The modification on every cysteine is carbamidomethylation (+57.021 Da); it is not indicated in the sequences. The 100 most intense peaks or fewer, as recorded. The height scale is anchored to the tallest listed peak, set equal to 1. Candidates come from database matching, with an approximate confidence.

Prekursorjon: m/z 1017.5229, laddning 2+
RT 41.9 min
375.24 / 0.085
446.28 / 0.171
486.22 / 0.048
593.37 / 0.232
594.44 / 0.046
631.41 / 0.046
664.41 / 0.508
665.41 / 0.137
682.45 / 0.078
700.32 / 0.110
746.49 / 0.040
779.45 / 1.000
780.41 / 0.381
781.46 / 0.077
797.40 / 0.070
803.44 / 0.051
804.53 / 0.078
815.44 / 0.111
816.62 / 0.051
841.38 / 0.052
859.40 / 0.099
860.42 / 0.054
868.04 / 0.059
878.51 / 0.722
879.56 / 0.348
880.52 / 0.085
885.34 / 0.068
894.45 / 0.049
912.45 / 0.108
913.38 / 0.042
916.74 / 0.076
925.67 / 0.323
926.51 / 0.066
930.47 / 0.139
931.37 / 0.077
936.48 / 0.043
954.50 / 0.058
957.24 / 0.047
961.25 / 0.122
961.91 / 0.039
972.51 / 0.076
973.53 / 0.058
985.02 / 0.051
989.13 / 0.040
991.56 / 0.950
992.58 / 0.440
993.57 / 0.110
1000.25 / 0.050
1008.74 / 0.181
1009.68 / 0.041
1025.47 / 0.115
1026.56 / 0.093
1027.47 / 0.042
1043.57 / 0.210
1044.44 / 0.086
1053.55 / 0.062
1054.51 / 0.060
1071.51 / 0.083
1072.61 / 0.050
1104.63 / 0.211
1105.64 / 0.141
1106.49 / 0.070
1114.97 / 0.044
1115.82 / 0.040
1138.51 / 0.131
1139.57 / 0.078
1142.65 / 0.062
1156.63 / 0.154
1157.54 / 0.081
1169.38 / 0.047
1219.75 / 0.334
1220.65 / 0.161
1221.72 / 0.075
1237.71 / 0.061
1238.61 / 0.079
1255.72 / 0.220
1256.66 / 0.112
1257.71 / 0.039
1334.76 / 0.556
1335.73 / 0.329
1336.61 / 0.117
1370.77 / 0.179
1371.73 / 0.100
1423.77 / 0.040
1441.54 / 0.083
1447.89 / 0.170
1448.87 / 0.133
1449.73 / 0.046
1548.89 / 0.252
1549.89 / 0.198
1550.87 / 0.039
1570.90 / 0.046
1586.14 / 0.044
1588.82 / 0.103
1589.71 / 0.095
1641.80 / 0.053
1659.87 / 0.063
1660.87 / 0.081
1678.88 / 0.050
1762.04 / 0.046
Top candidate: LAN(+0.98)GETLDDILVDAFATVR, very likely, 95%
Modified residues: deamidation on N3 | Monoisotopic mass: 2033.0317 Da | Mass error: -0.2 ppm | Bond coverage: 15 of 18
Assigned peaks: 779.45 y(7), 991.56 y(9), 878.51 y(8), 1334.76 y(12), 664.41 y(6), 992.58 y(9) 13C, 780.41 y(7) 13C, 879.56 y(8) 13C, 1219.75 y(11), 1335.73 y(12) 13C, 925.67 y(17)^2, 1548.89 y(14), 593.37 y(5), 1255.72 b(12), 1104.63 y(10), 1043.57 b(10), 1549.89 y(14) 13C, 1008.74 precursor-H2O^2, 1370.77 b(13), 446.28 y(4), 1447.89 y(13), 1220.65 y(11) 13C, 1156.63 b(11), 1105.64 y(10) 13C, 930.47 b(9), 665.41 y(6) 13C, 1448.87 y(13) 13C, 961.25 y(18)^2, 1025.47 b(10)-H2O, 1256.66 b(12) 13C, 815.44 b(8), 700.32 b(7), 912.45 b(9)-H2O, 1588.82 b(15), 1371.73 b(13) 13C, 1589.71 b(15) 13C, 1044.44 b(10) 13C, 375.24 y(3), 1157.54 b(11) 13C, 1660.87 y(15)-NH3, 1238.61 b(12)-NH3, 682.45 b(7)-H2O, 931.37 b(9) 13C, 797.40 b(8)-H2O, 1237.71 b(12)-H2O, 868.04 y(16)^2, 1641.80 b(16)-H2O, 816.62 b(8) 13C, 486.22 b(5), 594.44 y(5) 13C, 1570.90 b(15)-H2O, 1423.77 b(14)-H2O

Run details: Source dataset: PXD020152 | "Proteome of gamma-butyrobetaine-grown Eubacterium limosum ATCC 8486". Sampled organism(s): Eubacterium limosum. Conditions of this sample: strain: ATCC 8486; genome: CP019962.1; material: cells; treatment: gamma-butyrobetaine as growth substrate; dose: 50 mM; medium: defined anaerobic low salt medium. The proteins underwent trypsin digestion. Note that the instrument was Orbitrap Fusion. Expect fragment mass errors of up to 0.5 m/z.